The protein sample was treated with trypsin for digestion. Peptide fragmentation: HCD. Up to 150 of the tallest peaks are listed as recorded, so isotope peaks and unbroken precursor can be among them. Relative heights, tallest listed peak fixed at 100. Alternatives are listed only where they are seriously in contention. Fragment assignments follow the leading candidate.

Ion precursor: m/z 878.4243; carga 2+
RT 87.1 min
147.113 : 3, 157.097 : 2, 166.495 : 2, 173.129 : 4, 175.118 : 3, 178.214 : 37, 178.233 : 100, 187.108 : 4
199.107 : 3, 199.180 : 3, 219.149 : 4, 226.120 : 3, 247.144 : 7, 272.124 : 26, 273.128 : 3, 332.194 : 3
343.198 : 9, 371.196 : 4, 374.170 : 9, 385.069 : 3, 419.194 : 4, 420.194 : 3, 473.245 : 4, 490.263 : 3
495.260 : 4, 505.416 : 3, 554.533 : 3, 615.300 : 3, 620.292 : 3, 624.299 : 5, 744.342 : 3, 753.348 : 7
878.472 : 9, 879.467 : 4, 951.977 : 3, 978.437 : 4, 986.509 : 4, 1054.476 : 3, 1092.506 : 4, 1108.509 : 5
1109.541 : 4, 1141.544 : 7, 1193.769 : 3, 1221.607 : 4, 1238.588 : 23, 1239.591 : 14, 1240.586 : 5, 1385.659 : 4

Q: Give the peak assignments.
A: 147.113 y1 +K; 332.194 y3 +AN; 495.260 y4 +Y; 624.299 y5 +E; 753.348 y6 +E; 1141.544 y10; 1238.588 y11 +P; 1385.659 y12 +F; 157.097 b2 +VG; 272.124 b3 +D; 371.196 b4 +V; 343.198 a4; 419.194 GDVF internal; 615.300 PSTSLE internal; 273.128 b3 isotope; 1239.591 y11 isotope; 1240.586 y11 2nd isotope

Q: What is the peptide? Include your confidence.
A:
  VGDVFPSTSLEEYANK	secure, 99%

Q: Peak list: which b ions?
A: b2, b3 and b4.

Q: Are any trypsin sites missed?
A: Missed cleavages: none.

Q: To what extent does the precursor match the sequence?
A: The calculated value is m/z 878.4254, and the resulting error is -1.3 ppm.

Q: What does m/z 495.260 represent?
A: mz=495.260; ion=y4; description=the last 4 residues (YANK), charge 1+